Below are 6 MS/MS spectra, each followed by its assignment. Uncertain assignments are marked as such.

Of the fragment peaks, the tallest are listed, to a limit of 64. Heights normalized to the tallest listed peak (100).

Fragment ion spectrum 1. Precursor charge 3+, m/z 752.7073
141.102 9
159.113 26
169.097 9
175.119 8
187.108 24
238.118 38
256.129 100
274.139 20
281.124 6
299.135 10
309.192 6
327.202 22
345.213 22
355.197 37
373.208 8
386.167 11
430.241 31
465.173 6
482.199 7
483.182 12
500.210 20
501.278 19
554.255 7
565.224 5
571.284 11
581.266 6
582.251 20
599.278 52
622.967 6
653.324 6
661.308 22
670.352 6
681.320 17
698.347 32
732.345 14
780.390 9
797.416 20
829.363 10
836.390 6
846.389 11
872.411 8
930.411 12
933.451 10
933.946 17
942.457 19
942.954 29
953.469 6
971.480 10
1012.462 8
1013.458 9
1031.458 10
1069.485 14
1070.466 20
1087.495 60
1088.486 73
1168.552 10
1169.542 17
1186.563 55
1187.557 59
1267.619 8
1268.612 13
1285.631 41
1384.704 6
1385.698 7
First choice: VSSVPSNSNVVVGT[-18.0106]TNAC[+57.0215]APSAR
Match confidence: leaning
Other contenders: VSSVPSNSNVVVGTT[-18.0106]NAC[+57.0215]APSAR (doubtful)
Identified fragments, taking the likeliest candidate: 159.11 -> a2, 169.10 -> b2-H2O, 175.12 -> y1, 187.11 -> b2, 256.13 -> b3-H2O, 274.14 -> b3, 281.12 -> int PSN-H2O, 299.14 -> int PSN, 345.21 -> a4, 355.20 -> b4-H2O, 373.21 -> b4, 386.17 -> int PSNS, 430.24 -> y4, 500.21 -> int PSNSN, 501.28 -> y5, 599.28 -> int PSNSNV, 653.32 -> b7-H2O, 661.31 -> y6, 732.35 -> y7, 829.36 -> y8-NH3, 846.39 -> y8, 872.41 -> b9, 930.41 -> y9-NH3, 933.45 -> y19-H2O^2+, 933.95 -> y19-NH3^2+, 942.46 -> y19^2+, 942.95 -> y19^2+ isotope, 953.47 -> b10-H2O, 971.48 -> b10, 1012.46 -> y10-H2O, 1013.46 -> y10-H2O isotope, 1069.49 -> y11-H2O, 1070.47 -> y11-NH3, 1087.50 -> y11, 1168.55 -> y12-H2O, 1169.54 -> y12-NH3, 1186.56 -> y12, 1187.56 -> y12 isotope, 1267.62 -> y13-H2O, 1268.61 -> y13-NH3, 1285.63 -> y13, 1384.70 -> y14, 1385.70 -> y14 isotope

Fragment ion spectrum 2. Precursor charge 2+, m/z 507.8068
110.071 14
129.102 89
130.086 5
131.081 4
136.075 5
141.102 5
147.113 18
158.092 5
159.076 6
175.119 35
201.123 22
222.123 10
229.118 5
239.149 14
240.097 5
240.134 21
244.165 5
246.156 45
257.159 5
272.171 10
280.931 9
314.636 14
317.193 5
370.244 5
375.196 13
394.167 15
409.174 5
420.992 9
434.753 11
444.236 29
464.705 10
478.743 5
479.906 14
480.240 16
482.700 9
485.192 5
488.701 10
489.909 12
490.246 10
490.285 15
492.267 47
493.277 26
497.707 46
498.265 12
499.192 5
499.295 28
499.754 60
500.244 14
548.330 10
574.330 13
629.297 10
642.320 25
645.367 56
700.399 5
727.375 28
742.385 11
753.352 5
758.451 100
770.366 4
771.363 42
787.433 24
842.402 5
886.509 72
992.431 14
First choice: KQLATK[+27.9949]AAR
Match confidence: tentative
Other contenders: KQLAT[+27.9949]KAAR (doubtful)
Identified fragments, taking the likeliest candidate: 158.09 -> y1-NH3, 175.12 -> y1, 239.15 -> b2-H2O, 240.13 -> b2-NH3, 246.16 -> y2, 257.16 -> b2, 317.19 -> y3, 370.24 -> b3, 434.75 -> y8-H2O^2+, 499.30 -> parent-NH3^2+, 574.33 -> y5, 645.37 -> y6, 758.45 -> y7, 886.51 -> y8

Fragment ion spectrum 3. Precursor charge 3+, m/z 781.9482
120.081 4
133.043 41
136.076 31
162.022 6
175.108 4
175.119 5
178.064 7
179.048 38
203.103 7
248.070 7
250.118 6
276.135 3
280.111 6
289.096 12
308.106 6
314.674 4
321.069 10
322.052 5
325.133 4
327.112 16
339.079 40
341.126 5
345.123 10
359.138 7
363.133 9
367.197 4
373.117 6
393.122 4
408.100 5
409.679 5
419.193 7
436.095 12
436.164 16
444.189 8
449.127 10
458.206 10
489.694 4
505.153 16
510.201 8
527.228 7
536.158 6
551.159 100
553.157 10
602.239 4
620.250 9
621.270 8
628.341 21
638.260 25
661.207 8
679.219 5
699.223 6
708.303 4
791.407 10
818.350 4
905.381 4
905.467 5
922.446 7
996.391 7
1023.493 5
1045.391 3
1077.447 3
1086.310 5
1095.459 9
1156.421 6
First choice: TTC[+57.0215]FQPTC[+57.0215]VYSC[+57.0215]C[+57.0215]QPS[+27.9949]C[+57.0215]C[+57.0215]
Match confidence: fairly confident
Other contenders: none
Identified fragments: 120.08 -> imm. F, 133.04 -> imm. C(cam), 136.08 -> imm. Y, 175.11 -> a2, 179.05 -> y1, 203.10 -> b2, 248.07 -> int SC[+57.0215], 276.14 -> int FQ, 280.11 -> int C[+57.0215]F-CO, 289.10 -> int C[+57.0215]Q, 308.11 -> int C[+57.0215]F, 321.07 -> y2-H2O, 339.08 -> y2, 341.13 -> int PTC[+57.0215]-H2O, 345.12 -> b3-H2O, 359.14 -> int PTC[+57.0215], 363.13 -> b3, 373.12 -> int PS[+27.9949]C[+57.0215], 408.10 -> int SC[+57.0215]C[+57.0215], 436.10 -> y3-H2O, 436.16 -> int C[+57.0215]FQ, 449.13 -> int C[+57.0215]C[+57.0215]Q, 458.21 -> int PTC[+57.0215]V, 510.20 -> b4, 536.16 -> int SC[+57.0215]C[+57.0215]Q, 551.16 -> y4, 620.25 -> b5-H2O, 621.27 -> int PTC[+57.0215]VY, 638.26 -> b5, 661.21 -> y5-H2O, 679.22 -> y5, 708.30 -> int PTC[+57.0215]VYS, 818.35 -> b7-H2O, 996.39 -> b8, 1077.45 -> b9-H2O, 1086.31 -> y8, 1095.46 -> b9

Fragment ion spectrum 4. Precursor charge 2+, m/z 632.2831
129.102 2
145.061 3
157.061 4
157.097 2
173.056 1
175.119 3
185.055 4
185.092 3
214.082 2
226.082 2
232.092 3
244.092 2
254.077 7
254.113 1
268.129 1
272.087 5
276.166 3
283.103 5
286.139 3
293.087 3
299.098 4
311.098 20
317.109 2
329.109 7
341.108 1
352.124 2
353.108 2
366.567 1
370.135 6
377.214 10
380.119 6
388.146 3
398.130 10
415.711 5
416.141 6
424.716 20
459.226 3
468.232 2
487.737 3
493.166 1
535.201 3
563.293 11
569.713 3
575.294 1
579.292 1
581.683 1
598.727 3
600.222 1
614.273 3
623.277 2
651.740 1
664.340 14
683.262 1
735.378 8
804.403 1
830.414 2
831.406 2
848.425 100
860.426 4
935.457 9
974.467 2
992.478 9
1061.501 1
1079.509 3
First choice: GDSGS[+27.9949]PATWTTR
Match confidence: tentative
Other contenders: none
Identified fragments: 145.06 -> a2, 173.06 -> b2, 175.12 -> y1, 232.09 -> a3, 276.17 -> y2, 299.10 -> b4-H2O, 317.11 -> b4, 377.21 -> y3, 563.29 -> y4, 600.22 -> b7, 623.28 -> parent-H2O^2+, 664.34 -> y5, 683.26 -> b8-H2O, 735.38 -> y6

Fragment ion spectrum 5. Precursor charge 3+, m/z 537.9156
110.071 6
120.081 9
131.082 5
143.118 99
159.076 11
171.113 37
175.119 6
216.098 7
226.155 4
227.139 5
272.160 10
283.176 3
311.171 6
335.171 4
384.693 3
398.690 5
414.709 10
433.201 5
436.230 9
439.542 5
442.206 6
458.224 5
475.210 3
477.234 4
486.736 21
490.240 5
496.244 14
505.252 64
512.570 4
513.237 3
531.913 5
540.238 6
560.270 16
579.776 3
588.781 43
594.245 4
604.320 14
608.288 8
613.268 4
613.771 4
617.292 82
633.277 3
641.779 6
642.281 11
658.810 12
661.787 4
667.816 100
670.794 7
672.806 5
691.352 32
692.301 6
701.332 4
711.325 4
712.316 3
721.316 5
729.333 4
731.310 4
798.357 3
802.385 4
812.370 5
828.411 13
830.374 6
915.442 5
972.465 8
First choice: GLTGGFGSH[+15.9949]SVC[+57.0215]GGFR
Match confidence: doubtful
Other contenders: none
Identified fragments: 110.07 -> imm. H, 120.08 -> imm. F, 143.12 -> a2, 171.11 -> b2, 175.12 -> y1, 216.10 -> int TGG, 272.16 -> b3, 311.17 -> b4-H2O, 436.23 -> y4, 531.91 -> parent-H2O^3+, 540.24 -> y10^2+, 613.77 -> y11^2+, 633.28 -> y12-H2O^2+, 642.28 -> y12^2+, 661.79 -> y13-H2O^2+, 670.79 -> y13^2+, 712.32 -> y14-H2O^2+, 721.32 -> y14^2+, 802.39 -> a9, 812.37 -> b9-H2O, 830.37 -> b9

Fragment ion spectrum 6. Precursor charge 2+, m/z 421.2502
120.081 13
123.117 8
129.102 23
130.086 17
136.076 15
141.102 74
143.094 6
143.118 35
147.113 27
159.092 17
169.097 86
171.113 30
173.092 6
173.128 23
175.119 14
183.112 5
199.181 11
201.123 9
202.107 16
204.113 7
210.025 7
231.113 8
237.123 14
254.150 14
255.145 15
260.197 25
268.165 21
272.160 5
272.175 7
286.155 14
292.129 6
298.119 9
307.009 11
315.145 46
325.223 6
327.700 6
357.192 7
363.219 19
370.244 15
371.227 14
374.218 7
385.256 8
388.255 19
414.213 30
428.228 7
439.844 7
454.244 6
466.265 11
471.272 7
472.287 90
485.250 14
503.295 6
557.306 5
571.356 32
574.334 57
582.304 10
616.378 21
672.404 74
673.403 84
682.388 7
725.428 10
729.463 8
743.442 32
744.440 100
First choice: PAVWQLK
Match confidence: confident
Other contenders: none
Identified fragments: 129.10 -> y1-H2O, 130.09 -> y1-NH3, 141.10 -> a2, 143.12 -> int AV-CO, 147.11 -> y1, 159.09 -> imm. W, 169.10 -> b2, 171.11 -> int AV, 260.20 -> y2, 268.17 -> b3, 286.16 -> int VW, 315.15 -> int WQ, 357.19 -> int AVW, 370.24 -> y3-H2O, 371.23 -> y3-NH3, 388.26 -> y3, 414.21 -> int VWQ, 428.23 -> int WQL, 454.24 -> b4, 485.25 -> int AVWQ, 557.31 -> y4-NH3, 574.33 -> y4, 582.30 -> b5, 673.40 -> y5, 744.44 -> y6

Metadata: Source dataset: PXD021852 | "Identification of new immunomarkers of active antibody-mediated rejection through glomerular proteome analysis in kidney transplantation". The biological source of the sample is Homo sapiens. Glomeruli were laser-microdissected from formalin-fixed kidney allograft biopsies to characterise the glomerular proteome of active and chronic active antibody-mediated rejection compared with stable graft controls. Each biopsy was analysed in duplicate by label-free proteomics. Digestion protease: trypsin. The mass spectrometer was Orbitrap Fusion Lumos.